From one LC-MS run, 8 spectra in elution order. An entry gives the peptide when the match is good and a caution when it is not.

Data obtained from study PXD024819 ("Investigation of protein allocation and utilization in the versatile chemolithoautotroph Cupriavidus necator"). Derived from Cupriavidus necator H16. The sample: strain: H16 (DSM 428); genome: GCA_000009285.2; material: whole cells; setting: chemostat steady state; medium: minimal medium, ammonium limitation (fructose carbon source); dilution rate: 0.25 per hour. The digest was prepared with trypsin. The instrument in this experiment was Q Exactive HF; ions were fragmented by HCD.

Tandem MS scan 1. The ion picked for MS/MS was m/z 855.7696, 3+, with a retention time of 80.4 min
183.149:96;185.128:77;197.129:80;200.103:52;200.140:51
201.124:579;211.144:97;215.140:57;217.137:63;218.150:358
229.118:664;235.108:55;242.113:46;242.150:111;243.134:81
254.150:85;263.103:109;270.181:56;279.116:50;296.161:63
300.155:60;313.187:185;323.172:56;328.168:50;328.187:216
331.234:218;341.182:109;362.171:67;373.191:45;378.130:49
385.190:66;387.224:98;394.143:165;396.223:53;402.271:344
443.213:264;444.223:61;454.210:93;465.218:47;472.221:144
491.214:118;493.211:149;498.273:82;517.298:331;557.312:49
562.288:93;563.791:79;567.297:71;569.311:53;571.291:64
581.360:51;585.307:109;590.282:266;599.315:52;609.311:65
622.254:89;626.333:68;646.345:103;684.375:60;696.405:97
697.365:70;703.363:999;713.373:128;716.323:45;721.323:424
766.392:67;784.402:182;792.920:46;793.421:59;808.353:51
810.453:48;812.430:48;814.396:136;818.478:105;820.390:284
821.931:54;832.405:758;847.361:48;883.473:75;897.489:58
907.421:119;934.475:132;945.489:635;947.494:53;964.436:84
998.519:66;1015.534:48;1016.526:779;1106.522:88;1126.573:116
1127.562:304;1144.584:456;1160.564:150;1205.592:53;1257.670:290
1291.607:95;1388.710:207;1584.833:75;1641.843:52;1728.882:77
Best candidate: DLVDFMVSGPVM(ox)IQALEGEN(deam)AIAK with an M+1 precursor (confidence 90%)
Modifications: oxidation on M12 and deamidation on N20
Peak labels: AL internal (185.128), PV internal (197.129), QA internal (200.103), y(2)-H2O (200.140), a(2) (201.124), LE-CO internal (215.140), y(2) (218.150), b(2) (229.118), DF-CO internal (235.108), SGP internal (242.113), IQ internal (242.150), LE internal (243.134), GPV internal (254.150), DF internal (263.103), FM internal (279.116), LEG internal (300.155), IQA internal (313.187), b(3) (328.187), y(3) (331.234), VSGP internal (341.182), VDF internal (362.171), DFM internal (394.143), y(4) (402.271), b(4) (443.213), FMVS internal (465.218), VDFM internal (493.211), y(5) (517.298), a(5) (562.288), y(11)-H2O^2 (563.791), PVM(ox)IQ internal (585.307), b(5) (590.282), y(6) (646.345), y(7) (703.363), b(6) (721.323), y(8)-H2O (814.396), b(7) (820.390), y(8) (832.405), b(8) (907.421), y(9) (945.489), b(9) (964.436), y(10)-H2O (998.519), y(10) (1016.526), y(11)-H2O (1126.573), y(11)-NH3 (1127.562), y(11) (1144.584), b(11) (1160.564), y(12) (1257.670)

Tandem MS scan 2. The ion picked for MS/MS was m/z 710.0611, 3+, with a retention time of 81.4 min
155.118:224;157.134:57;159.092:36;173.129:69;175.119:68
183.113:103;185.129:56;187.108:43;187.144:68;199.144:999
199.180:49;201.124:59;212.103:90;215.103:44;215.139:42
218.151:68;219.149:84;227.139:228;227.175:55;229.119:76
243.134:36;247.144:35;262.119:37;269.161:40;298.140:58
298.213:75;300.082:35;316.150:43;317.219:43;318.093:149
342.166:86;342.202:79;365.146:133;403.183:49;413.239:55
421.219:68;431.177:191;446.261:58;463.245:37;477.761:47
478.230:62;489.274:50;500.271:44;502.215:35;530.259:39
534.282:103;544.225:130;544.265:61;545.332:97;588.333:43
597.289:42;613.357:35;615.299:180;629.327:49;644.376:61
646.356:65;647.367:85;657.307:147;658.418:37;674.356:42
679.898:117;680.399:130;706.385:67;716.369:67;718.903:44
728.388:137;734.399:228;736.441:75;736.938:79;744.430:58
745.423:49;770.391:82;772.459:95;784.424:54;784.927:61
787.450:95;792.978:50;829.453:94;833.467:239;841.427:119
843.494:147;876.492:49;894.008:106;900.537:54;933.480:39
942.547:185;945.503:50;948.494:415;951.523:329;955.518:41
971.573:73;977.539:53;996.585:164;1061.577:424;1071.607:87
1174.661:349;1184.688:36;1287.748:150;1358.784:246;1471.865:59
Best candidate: (+26)-TVDSDLIALLLDVSIAC(cam)RK (confidence 75%)
Peak labels: IA-CO internal (157.134), SI-CO internal (173.129), SI-H2O internal (183.113), IA internal (185.129), VS internal (187.108), a(2) (199.144), LI-CO internal (199.180), SI internal (201.124), VD internal (215.103), b(2) (227.139), LI internal (227.175), DL internal (229.119), SDL-H2O internal (298.140), LIA internal (298.213), DSD-H2O internal (300.082), SDL internal (316.150), DSD internal (318.093), b(3) (342.166), DLI internal (342.202), DLIA internal (413.239), DSDL internal (431.177), y(3) (463.245), y(4) (534.282), b(5) (544.225), y(11)^2 (644.376), y(5) (647.367), b(6) (657.307), y(12)^2 (679.898), y(12)^2 M+1 (680.399), y(6) (734.399), y(13)^2 (736.441), y(13)^2 M+1 (736.938), b(7) (770.391), y(14)^2 (792.978), y(7) (833.467), b(8) (841.427), y(16)^2 (894.008), y(8) (948.494), y(17)^2 (951.523), y(9) (1061.577), y(10) (1174.661), y(11) (1287.748), y(12) (1358.784), y(13) (1471.865)

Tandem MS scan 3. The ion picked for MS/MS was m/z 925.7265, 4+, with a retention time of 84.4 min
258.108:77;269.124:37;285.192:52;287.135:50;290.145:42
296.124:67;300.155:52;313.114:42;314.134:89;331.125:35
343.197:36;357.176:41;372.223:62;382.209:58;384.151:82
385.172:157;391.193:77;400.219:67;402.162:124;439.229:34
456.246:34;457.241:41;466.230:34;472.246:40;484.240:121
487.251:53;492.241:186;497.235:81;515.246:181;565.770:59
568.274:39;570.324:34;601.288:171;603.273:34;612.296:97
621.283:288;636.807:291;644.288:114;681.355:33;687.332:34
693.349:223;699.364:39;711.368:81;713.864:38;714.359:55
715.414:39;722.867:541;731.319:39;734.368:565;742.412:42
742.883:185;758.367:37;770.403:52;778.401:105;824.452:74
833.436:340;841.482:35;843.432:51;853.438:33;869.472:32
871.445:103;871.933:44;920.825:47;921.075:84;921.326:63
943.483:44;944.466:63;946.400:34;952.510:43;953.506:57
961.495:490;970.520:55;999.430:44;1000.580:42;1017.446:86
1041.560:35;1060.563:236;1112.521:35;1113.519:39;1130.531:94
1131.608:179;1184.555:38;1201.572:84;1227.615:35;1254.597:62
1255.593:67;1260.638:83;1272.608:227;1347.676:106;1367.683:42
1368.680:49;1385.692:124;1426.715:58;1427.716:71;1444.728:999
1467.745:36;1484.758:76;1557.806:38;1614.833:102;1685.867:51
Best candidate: GGSEAIESNTALAALVAEGLSAAGLPSEAVQVIETTDR with an M+2 precursor (confidence 99%)
Modifications: none
Peak labels: AEG internal (258.108), NTA-H2O internal (269.124), NTA internal (287.135), y(2) (290.145), PSE-H2O internal (296.124), VAE internal (300.155), b(4)-H2O (313.114), PSE internal (314.134), b(4) (331.125), LSAA internal (343.197), VAEG internal (357.176), b(5)-H2O (384.151), PSEA internal (385.172), y(3) (391.193), NTAL internal (400.219), b(5) (402.162), y(8)-H2O^2 (472.246), PSEAV internal (484.240), a(6) (487.251), y(4) (492.241), b(6)-H2O (497.235), b(6) (515.246), y(5)-H2O (603.273), PSEAVQ internal (612.296), y(5) (621.283), b(7) (644.288), y(13)-H2O^2 (713.864), y(13)-NH3^2 (714.359), y(13)^2 (722.867), b(8) (731.319), y(6) (734.368), y(14)-H2O^2 (770.403), y(7) (833.436), y(16)^2 (843.432), y(8)-H2O (943.483), y(8)-NH3 (944.466), y(8) (961.495), b(11)-H2O (999.430), b(11) (1017.446), y(9) (1060.563), b(12)-H2O (1112.521), b(12)-H2O M+1 (1113.519), b(12) (1130.531), y(10) (1131.608), b(13) (1201.572), b(14)-H2O (1254.597), b(14)-H2O M+1 (1255.593), y(11) (1260.638), b(14) (1272.608), y(12) (1347.676), b(15)-H2O (1367.683), b(15)-H2O M+1 (1368.680), b(15) (1385.692), y(13)-H2O (1426.715), y(13)-H2O M+1 (1427.716), y(13) (1444.728), b(16) (1484.758), y(14) (1557.806), y(15) (1614.833), y(16) (1685.867)

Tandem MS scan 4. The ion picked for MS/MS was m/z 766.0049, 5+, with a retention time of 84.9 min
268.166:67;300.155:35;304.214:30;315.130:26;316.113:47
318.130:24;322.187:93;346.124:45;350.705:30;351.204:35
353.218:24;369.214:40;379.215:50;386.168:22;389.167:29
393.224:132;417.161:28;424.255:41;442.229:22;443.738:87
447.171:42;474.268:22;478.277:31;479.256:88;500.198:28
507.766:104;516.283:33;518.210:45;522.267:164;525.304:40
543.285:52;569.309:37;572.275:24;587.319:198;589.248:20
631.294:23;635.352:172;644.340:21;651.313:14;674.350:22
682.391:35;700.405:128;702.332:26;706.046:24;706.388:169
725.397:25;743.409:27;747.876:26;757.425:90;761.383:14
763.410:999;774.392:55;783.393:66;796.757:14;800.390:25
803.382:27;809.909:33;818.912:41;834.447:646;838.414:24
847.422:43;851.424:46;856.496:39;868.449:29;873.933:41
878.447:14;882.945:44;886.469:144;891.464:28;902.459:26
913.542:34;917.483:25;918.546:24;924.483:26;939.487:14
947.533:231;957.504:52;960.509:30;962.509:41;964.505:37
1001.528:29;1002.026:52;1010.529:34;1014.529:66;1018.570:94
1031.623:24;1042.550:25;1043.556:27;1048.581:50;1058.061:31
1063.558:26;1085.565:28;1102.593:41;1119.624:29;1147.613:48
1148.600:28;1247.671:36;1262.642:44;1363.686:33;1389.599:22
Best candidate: GVPVATFAIGEAGAAN(deam)AALHAIATLATTDEALAGALEAFR with an M+2 precursor (confidence 85%); or GVPVATFAIGEAGAANAALHAIATLATTDEALAGALEAFR with an M+3 precursor (confidence 5%)
A deamidated peptide is hard to tell from a heavier isotope of the unmodified one.
Modifications: deamidation on N16
Peak labels under the best match: PVA internal (268.166), IGE internal (300.155), GEAG internal (315.130), DEA internal (316.113), TTD internal (318.130), y(2) (322.187), TDE internal (346.124), b(4) (353.218), PVAT internal (369.214), ATTD internal (389.167), y(3) (393.224), TDEA internal (417.161), b(5) (424.255), TTDE internal (447.171), y(9)^2 (474.268), PVATF internal (516.283), y(4) (522.267), b(6) (525.304), PVATFA internal (587.319), y(5) (635.352), y(6) (706.388), b(8)-H2O (725.397), b(8) (743.409), y(7) (763.410), y(8) (834.447), b(9) (856.496), y(18)-NH3^2 (902.459), y(9) (947.533), y(10) (1018.570), b(11) (1042.550), b(11) M+1 (1043.556), y(11) (1147.613), y(12) (1262.642), y(13) (1363.686)

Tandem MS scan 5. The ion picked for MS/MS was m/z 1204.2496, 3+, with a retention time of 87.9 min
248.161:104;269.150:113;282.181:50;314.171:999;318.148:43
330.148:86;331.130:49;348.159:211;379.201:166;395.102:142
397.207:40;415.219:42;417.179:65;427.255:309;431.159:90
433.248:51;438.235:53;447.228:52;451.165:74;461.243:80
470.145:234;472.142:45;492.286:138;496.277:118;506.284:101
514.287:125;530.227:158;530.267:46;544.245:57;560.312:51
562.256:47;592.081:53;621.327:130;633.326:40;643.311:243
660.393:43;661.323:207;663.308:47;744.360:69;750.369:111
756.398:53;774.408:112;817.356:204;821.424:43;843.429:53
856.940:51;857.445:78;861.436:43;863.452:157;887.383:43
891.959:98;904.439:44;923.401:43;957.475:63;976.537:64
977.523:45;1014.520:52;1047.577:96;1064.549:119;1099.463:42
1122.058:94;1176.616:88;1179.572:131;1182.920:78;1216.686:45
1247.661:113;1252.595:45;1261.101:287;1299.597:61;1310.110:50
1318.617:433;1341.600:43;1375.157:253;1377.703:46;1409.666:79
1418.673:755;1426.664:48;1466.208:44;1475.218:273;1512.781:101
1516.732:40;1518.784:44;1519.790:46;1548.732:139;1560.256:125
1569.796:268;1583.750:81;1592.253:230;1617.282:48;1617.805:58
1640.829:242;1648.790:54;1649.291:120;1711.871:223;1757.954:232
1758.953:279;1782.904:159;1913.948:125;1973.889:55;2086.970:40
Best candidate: DVVLSM(ox)ISLDYDDTLMAAAGHQAEAILEEIMTK with an M+1 precursor (confidence 99%)
Modifications: oxidation on M6
Peak labels: y(2) (248.161), b(3) (314.171), LSM(ox)-H2O internal (330.148), LSM(ox) internal (348.159), y(3) (379.201), b(4) (427.255), VLSM(ox) internal (447.228), LSM(ox)I internal (461.243), y(4) (492.286), b(5)-H2O (496.277), b(5) (514.287), y(5) (621.327), a(6) (633.326), b(6)-H2O (643.311), b(6) (661.323), y(6) (750.369), b(7)-H2O (756.398), b(7) (774.408), b(8)-H2O (843.429), b(8) (861.436), y(7) (863.452), y(17)^2 (891.959), y(18)^2 (957.475), y(8) (976.537), y(9) (1047.577), y(20)^2 (1064.549), y(21)^2 (1122.058), y(10) (1176.616), y(22)^2 (1179.572), y(11) (1247.661), y(23)^2 (1261.101), y(24)-NH3^2 (1310.110), y(24)^2 (1318.617), y(25)^2 (1375.157), y(26)-H2O^2 (1409.666), y(26)^2 (1418.673), y(27)-H2O^2 (1466.208), y(27)^2 (1475.218), y(13) (1512.781), y(28)-CH4SO^2 (1516.732), y(28)^2 (1548.732), y(29)-CH4SO^2 (1560.256), y(14) (1569.796), y(29)-NH3^2 (1583.750), y(29)^2 (1592.253), y(15) (1640.829), y(30)^2 (1648.790), y(30)^2 M+1 (1649.291), y(16) (1711.871), y(17) (1782.904), y(18) (1913.948)

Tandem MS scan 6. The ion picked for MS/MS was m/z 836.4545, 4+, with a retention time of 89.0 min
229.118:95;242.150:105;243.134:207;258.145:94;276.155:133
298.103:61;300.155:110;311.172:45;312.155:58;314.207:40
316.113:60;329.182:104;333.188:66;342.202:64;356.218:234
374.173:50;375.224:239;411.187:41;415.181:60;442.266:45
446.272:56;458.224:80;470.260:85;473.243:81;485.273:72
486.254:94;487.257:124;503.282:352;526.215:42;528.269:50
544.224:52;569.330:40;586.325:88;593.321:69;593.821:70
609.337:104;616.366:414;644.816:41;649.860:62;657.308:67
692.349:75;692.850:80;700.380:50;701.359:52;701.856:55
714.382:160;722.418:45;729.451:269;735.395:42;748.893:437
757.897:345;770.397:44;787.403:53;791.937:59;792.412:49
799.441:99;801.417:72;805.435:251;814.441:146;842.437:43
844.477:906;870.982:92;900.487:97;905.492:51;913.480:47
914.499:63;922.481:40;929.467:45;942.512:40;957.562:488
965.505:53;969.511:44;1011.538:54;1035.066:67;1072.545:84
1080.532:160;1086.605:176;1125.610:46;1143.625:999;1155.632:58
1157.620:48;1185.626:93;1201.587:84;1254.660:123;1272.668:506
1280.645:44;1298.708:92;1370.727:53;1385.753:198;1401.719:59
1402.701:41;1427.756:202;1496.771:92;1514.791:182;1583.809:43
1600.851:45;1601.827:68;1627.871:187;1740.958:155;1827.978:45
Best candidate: ILEMVNVTERLESLLSQLEGEIDILQVEK with an M+2 precursor (confidence 99%)
Modifications: none
Peak labels: ID internal (229.118), QL internal (242.150), LE internal (243.134), y(2)-H2O (258.145), y(2) (276.155), EGE-H2O internal (298.103), LEG internal (300.155), LSQ-H2O internal (311.172), SLL internal (314.207), EGE internal (316.113), LSQ internal (329.182), IDI internal (342.202), b(3) (356.218), LEM internal (374.173), y(3) (375.224), GEID internal (415.181), LLSQ internal (442.266), SQLE internal (458.224), DILQ internal (470.260), LEMV internal (473.243), y(4)-H2O (485.273), y(4)-NH3 (486.254), b(4) (487.257), y(4) (503.282), b(5) (586.325), b(10)^2 (593.321), b(10)^2 M+1 (593.821), y(5) (616.366), b(11)^2 (649.860), b(12)^2 (714.382), y(6) (729.451), b(13)-H2O^2 (748.893), b(13)^2 (757.897), y(14)-NH3^2 (792.412), b(7) (799.441), b(14)-H2O^2 (805.435), b(14)^2 (814.441), y(7) (844.477), b(15)^2 (870.982), b(8) (900.487), b(16)-H2O^2 (905.492), b(16)^2 (914.499), y(8) (957.562), b(18)^2 (1035.066), y(9) (1086.605), y(10)-H2O (1125.610), y(10) (1143.625), b(10) (1185.626), y(11)-H2O (1254.660), y(11) (1272.668), b(11) (1298.708), y(12) (1385.753), b(12) (1427.756), b(13)-H2O (1496.771), b(13) (1514.791), y(14)-NH3 (1583.809), y(14) (1600.851), b(14) (1627.871), b(15) (1740.958), b(16) (1827.978)

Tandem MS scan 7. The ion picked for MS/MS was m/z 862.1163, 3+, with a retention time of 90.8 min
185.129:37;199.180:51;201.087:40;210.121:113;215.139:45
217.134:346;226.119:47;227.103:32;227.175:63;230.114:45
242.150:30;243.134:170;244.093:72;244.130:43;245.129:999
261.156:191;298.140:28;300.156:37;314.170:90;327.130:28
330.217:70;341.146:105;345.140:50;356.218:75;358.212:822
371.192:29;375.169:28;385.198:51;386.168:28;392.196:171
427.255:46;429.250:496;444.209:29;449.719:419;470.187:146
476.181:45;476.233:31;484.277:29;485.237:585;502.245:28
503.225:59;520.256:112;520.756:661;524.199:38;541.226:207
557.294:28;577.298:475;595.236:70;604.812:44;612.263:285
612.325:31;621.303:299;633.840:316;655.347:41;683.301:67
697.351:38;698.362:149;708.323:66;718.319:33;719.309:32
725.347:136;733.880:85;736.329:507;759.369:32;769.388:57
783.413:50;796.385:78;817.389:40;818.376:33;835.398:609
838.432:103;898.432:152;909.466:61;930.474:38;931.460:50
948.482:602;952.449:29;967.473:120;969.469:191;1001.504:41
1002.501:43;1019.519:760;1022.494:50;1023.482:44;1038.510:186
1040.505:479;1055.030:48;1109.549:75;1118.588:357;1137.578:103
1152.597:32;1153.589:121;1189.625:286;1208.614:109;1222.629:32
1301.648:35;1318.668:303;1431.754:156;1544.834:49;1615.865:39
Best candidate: (+26)-FAIAPENEAALLEAVALVDTQMNK (confidence 50%)
Peak labels: AI internal (185.129), LL-CO internal (199.180), EA internal (201.087), LE-CO internal (215.139), a(2) (217.134), PE internal (227.103), LL internal (227.175), TQ internal (230.114), AVA internal (242.150), LE internal (243.134), EN internal (244.093), y(2)-NH3 (244.130), b(2) (245.129), y(2) (261.156), APE internal (298.140), EAV internal (300.156), LEA internal (314.170), DTQ-H2O internal (327.130), a(3) (330.217), PEN internal (341.146), DTQ internal (345.140), LLE internal (356.218), b(3) (358.212), EAVA internal (371.192), y(3)-NH3 (375.169), NEAA internal (386.168), y(3) (392.196), ALLE internal (427.255), b(4) (429.250), VDTQ internal (444.209), PENE internal (470.187), DTQM internal (476.181), y(4)-H2O (502.245), y(4)-NH3 (503.225), y(4) (520.256), PENEA internal (541.226), PENEAA internal (612.263), y(5) (621.303), b(6) (655.347), y(6)-H2O (718.319), y(6)-NH3 (719.309), y(6) (736.329), b(7) (769.388), y(7)-H2O (817.389), y(7)-NH3 (818.376), y(7) (835.398), b(8) (898.432), y(8)-H2O (930.474), y(8)-NH3 (931.460), y(8) (948.482), b(9)-NH3 (952.449), b(9) (969.469), y(9)-H2O (1001.504), y(9)-NH3 (1002.501), y(9) (1019.519), b(10)-H2O (1022.494), b(10)-NH3 (1023.482), b(10) (1040.505), y(10) (1118.588), b(11) (1153.589), y(11) (1189.625), y(12)-NH3 (1301.648), y(12) (1318.668), y(13) (1431.754), y(14) (1544.834), y(15) (1615.865)

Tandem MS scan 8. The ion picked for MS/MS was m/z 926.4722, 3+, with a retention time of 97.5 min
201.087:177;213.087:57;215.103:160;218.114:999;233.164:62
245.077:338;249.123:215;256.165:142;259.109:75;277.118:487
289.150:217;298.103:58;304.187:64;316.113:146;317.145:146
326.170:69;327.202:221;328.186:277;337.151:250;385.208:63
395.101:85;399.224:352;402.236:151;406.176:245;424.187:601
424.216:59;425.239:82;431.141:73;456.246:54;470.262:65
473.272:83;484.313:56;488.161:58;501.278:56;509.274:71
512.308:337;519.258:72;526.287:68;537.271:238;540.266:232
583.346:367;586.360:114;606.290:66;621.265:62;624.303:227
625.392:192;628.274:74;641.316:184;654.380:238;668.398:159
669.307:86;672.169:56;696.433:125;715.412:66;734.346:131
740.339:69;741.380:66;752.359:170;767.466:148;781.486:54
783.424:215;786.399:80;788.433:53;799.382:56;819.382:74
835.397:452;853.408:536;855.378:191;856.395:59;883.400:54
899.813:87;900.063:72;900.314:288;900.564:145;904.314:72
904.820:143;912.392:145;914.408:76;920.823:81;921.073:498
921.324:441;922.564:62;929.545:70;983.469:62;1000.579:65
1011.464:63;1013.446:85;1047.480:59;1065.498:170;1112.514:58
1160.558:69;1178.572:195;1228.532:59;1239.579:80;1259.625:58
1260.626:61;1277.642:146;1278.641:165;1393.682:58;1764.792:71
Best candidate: EFFISQTPDLVDEADGVIDVLALAAQ with an M+1 precursor (confidence 99%)
Modifications: none
Peak labels: y(2)-NH3 (201.087), PD internal (213.087), VD internal (215.103), y(2) (218.114), DE internal (245.077), a(2) (249.123), ALA internal (256.165), b(2)-H2O (259.109), b(2) (277.118), y(3) (289.150), DEA-H2O internal (298.103), DEA internal (316.113), SQT internal (317.145), PDL internal (326.170), ALAA internal (327.202), DLV internal (328.186), y(4)-NH3 (385.208), DVLA internal (399.224), y(4) (402.236), b(3)-H2O (406.176), b(3) (424.187), PDLV internal (425.239), DEAD internal (431.141), y(5)-NH3 (456.246), y(5) (473.272), a(4) (509.274), b(4)-H2O (519.258), b(4) (537.271), PDLVD internal (540.266), y(6) (586.360), b(5)-H2O (606.290), b(5) (624.303), y(7)-NH3 (668.398), PDLVDE internal (669.307), b(6)-H2O (734.346), b(6) (752.359), y(8)-NH3 (783.424), b(7)-H2O (835.397), b(7) (853.408), b(9)-H2O (1047.480), b(9) (1065.498), b(10)-H2O (1160.558), b(10) (1178.572), b(11)-H2O (1259.625), b(11)-NH3 (1260.626), b(11) (1277.642), b(11) M+1 (1278.641), b(16) (1764.792)